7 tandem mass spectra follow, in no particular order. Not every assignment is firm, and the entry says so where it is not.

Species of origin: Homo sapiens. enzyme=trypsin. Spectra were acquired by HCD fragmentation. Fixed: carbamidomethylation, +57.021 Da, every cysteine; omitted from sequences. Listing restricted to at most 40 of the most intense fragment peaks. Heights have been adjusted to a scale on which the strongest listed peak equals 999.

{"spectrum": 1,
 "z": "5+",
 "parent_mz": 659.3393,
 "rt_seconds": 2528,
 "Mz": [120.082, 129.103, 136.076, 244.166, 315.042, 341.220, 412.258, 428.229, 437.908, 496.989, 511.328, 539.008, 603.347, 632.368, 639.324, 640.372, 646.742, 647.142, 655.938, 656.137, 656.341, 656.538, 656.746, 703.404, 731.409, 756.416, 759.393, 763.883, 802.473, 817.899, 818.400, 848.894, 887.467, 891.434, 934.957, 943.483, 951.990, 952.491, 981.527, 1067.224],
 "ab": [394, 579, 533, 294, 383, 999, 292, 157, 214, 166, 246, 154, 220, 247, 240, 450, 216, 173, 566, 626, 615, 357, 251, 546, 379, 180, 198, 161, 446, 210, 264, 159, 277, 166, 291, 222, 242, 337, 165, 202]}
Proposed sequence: KIKVDEFVTHNLSFDEINKAFELM(ox)HSGK
How sure: 90%
Close rivals: none
Modified residues: oxidation on M24 | Chemical formula: C148H230N38O45S | Explained intensity: 46% | Bonds covered: 8 of 27
Ions assigned:
- 120.082: imm(F)
- 129.103: y1-H2O
- 428.229: y4
- 437.908: b11^3
- 639.324: y11^2
- 655.938: p-NH3^5
- 656.137: p-NH3^5 M+1
- 656.341: p-NH3^5 M+2
- 656.538: p-NH3^5 M+3
- 756.416: b13^2
- 817.899: y14^2
- 818.400: y14^2 M+1
- 887.467: b15^2
- 891.434: y15^2
- 934.957: y16^2
- 943.483: b16-NH3^2
- 951.990: b16^2
- 952.491: b16^2 M+1

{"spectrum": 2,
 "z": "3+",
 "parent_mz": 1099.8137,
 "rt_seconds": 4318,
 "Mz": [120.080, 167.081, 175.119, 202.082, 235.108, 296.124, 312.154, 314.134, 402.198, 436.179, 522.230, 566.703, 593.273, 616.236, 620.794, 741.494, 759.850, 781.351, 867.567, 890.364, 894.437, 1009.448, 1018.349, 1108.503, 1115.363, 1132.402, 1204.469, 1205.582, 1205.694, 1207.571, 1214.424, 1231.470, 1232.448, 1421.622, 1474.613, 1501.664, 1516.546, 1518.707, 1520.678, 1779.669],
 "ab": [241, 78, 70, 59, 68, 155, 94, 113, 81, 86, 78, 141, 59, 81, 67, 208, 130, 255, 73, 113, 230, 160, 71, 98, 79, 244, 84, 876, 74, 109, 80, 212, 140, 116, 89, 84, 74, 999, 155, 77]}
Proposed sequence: N(deam)GEENKDDDNVFSSNLPSEPVDISTAMSER
How sure: 50%
Close rivals: NGEEN(deam)KDDDNVFSSNLPSEPVDISTAMSER, 35%
Too few site-determining ions to place the modification firmly.
Ions assigned (top candidate):
- 120.080: imm(F)
- 175.119: y1
- 202.082: int(SN)
- 235.108: int(FS)
- 296.124: int(PSE-H2O)
- 312.154: int(PVD)
- 314.134: int(PSE)
- 402.198: int(SSNL)
- 436.179: int(FSSN)
- 522.230: y4
- 566.703: b10^2
- 593.273: y5
- 616.236: b11^2
- 759.850: y14^2
- 781.351: y7
- 890.364: b16^2
- 894.437: y8
- 1009.448: y9
- 1018.349: b9
- 1115.363: b10-NH3
- 1132.402: b10
- 1205.582: y11
- 1214.424: b11-NH3
- 1231.470: b11
- 1501.664: y14-NH3
- 1518.707: y14

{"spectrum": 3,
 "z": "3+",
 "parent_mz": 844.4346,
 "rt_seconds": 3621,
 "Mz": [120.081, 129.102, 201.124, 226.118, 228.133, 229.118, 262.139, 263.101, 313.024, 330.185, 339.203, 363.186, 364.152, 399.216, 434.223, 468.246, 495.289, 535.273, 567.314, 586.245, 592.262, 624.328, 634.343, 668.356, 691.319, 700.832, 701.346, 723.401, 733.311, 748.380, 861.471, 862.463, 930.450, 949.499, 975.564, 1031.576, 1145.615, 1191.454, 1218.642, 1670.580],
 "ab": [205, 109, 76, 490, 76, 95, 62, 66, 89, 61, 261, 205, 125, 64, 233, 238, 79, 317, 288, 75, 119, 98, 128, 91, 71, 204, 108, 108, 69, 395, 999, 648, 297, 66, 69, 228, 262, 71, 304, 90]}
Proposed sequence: GVPQIEVTFDIDAN(deam)GILNVTATDK
How sure: 55%
Close rivals: GVPQIEVTFDIDANGILNVTATDK selected as M+1, 35%
Ions assigned (top candidate):
- 120.081: imm(F)
- 129.102: a2
- 201.124: int(VT)
- 226.118: int(PQ)
- 228.133: int(LN)
- 229.118: int(EV)
- 262.139: y2
- 263.101: int(FD)
- 339.203: int(PQI)
- 363.186: y3
- 364.152: int(TFD)
- 434.223: y4
- 468.246: int(PQIE)
- 495.289: b5
- 535.273: y5
- 567.314: int(PQIEV)
- 624.328: b6
- 634.343: y6
- 668.356: int(PQIEVT)
- 723.401: b7
- 748.380: y7
- 861.471: y8
- 1031.576: y10

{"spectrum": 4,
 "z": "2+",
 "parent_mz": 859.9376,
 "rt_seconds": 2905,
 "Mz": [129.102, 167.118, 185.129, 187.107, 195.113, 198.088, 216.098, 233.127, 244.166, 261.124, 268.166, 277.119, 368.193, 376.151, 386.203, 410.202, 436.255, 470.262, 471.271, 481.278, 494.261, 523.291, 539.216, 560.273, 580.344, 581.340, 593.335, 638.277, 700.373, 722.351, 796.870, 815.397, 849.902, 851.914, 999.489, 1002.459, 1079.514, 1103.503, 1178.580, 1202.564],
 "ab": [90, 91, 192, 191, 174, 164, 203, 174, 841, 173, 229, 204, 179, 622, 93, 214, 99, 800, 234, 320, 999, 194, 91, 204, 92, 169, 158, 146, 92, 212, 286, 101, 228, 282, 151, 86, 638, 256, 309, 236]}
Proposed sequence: (ac)-GINTLVTYDMVPEPK
How sure: 90%
Close rivals: none
Modified residues: acetylation on the N-terminus | Chemical formula: C77H123N17O25S | Explained intensity: 36% | Bonds covered: 6 of 14
Ions assigned:
- 129.102: y1-H2O
- 185.129: a2
- 195.113: b2-H2O
- 244.166: y2
- 410.202: b4-H2O
- 470.262: y4
- 523.291: b5-H2O
- 700.373: y6
- 815.397: y7
- 1079.514: y9
- 1178.580: y10

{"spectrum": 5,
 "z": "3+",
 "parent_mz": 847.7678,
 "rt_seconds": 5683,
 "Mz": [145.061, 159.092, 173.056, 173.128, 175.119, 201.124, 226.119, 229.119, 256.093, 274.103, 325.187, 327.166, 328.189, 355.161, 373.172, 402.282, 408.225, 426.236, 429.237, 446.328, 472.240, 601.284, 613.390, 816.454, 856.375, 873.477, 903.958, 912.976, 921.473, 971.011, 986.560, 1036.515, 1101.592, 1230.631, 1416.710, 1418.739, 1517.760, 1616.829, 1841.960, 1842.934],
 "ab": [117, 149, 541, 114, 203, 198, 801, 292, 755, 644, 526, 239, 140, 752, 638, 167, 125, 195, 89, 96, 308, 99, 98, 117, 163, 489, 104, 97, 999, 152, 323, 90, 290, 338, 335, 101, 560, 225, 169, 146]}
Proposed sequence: (carb)-ETVVEVPQVTWEDIGGLEDVKR
How sure: 99%
Close rivals: none
Modified residues: carbamylation on the N-terminus | Chemical formula: C111H177N29O39 | Explained intensity: 88% | Bonds covered: 16 of 21
Ions assigned:
- 145.061: a1
- 159.092: imm(W)
- 173.056: b1
- 173.128: int(TV-CO)
- 175.119: y1
- 201.124: int(TV)
- 226.119: int(PQ)
- 229.119: int(VE)
- 256.093: b2-H2O
- 274.103: b2
- 325.187: int(VPQ)
- 328.189: int(VVE)
- 355.161: b3-H2O
- 373.172: b3
- 402.282: y3
- 426.236: int(PQVT)
- 429.237: int(TVVE)
- 472.240: b4
- 601.284: b5
- 816.454: y7
- 873.477: y8
- 921.473: y16^2
- 971.011: y17^2
- 986.560: y9
- 1101.592: y10
- 1230.631: y11
- 1416.710: y12
- 1517.760: y13
- 1616.829: y14

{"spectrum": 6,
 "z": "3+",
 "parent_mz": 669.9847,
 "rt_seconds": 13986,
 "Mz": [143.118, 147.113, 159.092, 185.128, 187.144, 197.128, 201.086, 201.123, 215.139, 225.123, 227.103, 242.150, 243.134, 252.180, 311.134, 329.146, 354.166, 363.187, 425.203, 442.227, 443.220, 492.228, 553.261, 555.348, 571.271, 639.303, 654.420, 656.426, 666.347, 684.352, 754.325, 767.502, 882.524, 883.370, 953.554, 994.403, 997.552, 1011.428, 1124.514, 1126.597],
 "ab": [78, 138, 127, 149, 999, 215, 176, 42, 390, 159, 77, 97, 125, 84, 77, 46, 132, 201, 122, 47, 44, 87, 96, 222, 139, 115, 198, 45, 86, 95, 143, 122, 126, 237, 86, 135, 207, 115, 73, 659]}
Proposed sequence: ELQ(deam)AQIAELQEDFESEK
How sure: 95%
Close rivals: none
Modified residues: deamidation on Q3 | Chemical formula: C86H134N20O35 | Explained intensity: 48% | Bonds covered: 12 of 16
Ions assigned:
- 147.113: y1
- 185.128: int(IA)
- 201.086: int(Q(deam)A)
- 215.139: a2
- 225.123: b2-H2O
- 242.150: int(QI)
- 243.134: b2
- 329.146: int(Q(deam)AQ)
- 354.166: b3-H2O
- 363.187: y3
- 425.203: b4-H2O
- 442.227: int(LQ(deam)AQ)
- 443.220: b4
- 492.228: y4
- 553.261: b5-H2O
- 571.271: b5
- 639.303: y5
- 666.347: b6-H2O
- 684.352: b6
- 754.325: y6
- 883.370: y7
- 994.403: y8-NH3
- 1011.428: y8
- 1124.514: y9

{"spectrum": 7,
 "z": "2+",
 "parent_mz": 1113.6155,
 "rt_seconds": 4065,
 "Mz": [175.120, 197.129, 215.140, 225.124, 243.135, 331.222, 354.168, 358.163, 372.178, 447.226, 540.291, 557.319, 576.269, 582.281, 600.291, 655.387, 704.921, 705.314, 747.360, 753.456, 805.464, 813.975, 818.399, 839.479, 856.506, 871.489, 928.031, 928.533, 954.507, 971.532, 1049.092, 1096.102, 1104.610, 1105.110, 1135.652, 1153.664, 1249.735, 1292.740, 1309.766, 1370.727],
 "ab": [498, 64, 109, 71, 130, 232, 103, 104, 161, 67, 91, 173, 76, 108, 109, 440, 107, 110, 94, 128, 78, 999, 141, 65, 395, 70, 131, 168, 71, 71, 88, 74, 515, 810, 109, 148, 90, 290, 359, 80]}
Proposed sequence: EIELDFAVPLKDVTVPERR
How sure: 99%
Close rivals: none
Modified residues: none | Chemical formula: C100H164N26O31 | Explained intensity: 90% | Bonds covered: 13 of 18
Ions assigned:
- 175.120: y1
- 197.129: int(VP)
- 215.140: a2
- 225.124: b2-H2O
- 243.135: b2
- 331.222: y2
- 354.168: b3-H2O
- 358.163: int(ELD)
- 372.178: b3
- 447.226: int(LDFA)
- 540.291: y4-NH3
- 557.319: y4
- 582.281: b5-H2O
- 600.291: b5
- 655.387: y11^2
- 704.921: y12^2
- 747.360: b6
- 805.464: y14-NH3^2
- 813.975: y14^2
- 818.399: b7
- 839.479: y7-NH3
- 856.506: y7
- 871.489: y15^2
- 928.031: y16^2
- 928.533: y16^2 M+1
- 954.507: y8-NH3
- 971.532: y8
- 1049.092: y18^2
- 1104.610: p-H2O^2
- 1105.110: p-NH3^2
- 1292.740: y11-NH3
- 1309.766: y11
- 1370.727: b12